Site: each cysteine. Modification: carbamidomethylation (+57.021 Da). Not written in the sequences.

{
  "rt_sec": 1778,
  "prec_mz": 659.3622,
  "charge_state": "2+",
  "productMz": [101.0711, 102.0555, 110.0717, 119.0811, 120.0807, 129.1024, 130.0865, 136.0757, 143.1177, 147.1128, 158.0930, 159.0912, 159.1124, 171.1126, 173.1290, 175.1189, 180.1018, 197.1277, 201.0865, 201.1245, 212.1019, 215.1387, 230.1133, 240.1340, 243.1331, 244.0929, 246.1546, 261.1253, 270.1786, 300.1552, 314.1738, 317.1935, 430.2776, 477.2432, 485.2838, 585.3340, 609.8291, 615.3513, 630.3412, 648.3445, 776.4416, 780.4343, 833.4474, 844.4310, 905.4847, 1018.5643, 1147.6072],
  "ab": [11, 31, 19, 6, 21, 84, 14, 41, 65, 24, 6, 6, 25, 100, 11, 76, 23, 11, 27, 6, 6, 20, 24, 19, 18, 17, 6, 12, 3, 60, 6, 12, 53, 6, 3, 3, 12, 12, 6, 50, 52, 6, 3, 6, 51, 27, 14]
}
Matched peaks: 175.1189: y1, 246.1546: y2, 317.1935: y3, 430.2776: y4, 648.3445: y5, 776.4416: y6, 905.4847: y7, 1018.5643: y8, 1147.6072: y9, 609.8291: y10(2+), 171.1126: b2, 300.1552: b3, 158.0930: y1-NH3, 143.1177: a2, 201.0865: int AE, 215.1387: int EL-CO, 243.1331: int EL, 314.1738: int AEL, 102.0555: imm(E), 159.0912: imm(W)
Top hit: VAELEKW[+31.9898]LAAR (fairly high)
Modifications: dioxidation on W7
Precursor mass error: +0.8 ppm
Bonds covered: 10 of 10
From protein: Uncharacterized protein (LMXM_23_0640, E9AW79)
Residues: 307-317
Measured neutral mass: 1316.710 Da
Stretches of unproven order: none

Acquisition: Species sampled: Leishmania mexicana MHOM/GT/2001/U1103. Experimental condition: run type: fraction series; time: promastigote stage; material: deflagellated cell bodies; extract: detergent-soluble (1% octylglucoside supernatant); fraction: gel slice 3. Proteolysis: trypsin. Which instrument? Q Exactive.